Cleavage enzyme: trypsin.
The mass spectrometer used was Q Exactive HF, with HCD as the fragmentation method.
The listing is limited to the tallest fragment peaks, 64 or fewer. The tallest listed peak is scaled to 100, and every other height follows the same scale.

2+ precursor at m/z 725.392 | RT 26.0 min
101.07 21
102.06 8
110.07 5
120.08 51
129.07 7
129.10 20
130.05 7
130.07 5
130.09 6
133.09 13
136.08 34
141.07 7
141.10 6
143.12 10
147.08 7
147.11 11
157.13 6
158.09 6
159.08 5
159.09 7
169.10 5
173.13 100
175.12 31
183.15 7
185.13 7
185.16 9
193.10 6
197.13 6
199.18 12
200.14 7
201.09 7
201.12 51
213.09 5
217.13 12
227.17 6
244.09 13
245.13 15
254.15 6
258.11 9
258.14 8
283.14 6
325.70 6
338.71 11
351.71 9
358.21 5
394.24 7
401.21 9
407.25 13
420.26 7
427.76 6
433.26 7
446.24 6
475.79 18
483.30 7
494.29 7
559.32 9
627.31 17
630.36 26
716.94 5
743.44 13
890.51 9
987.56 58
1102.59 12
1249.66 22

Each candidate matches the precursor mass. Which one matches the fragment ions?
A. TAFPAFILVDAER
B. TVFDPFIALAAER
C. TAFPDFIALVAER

Option B: TVFDPFIALAAER. In terms of matched b and y ions, the counts are 1 for A, 11 for B and 1 for C.

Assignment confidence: firm
Peak assignments: 173.13 = a2 | 987.56 = y9 | 201.12 = b2 | 120.08 = imm(F) | 175.12 = y1 | 630.36 = y6 | 1249.66 = y11 | 245.13 = int PF | 743.44 = y7 | 1102.59 = y10 | 217.13 = int PF-28 | 559.32 = y5 | 890.51 = y8 | 102.06 = imm(E) | 185.13 = int IA | 494.29 = y9^2 | 201.09 = int AE | 158.09 = y1-17 | 157.13 = int IA-28 | 446.24 = y4 | 213.09 = int DP | 358.21 = int PFI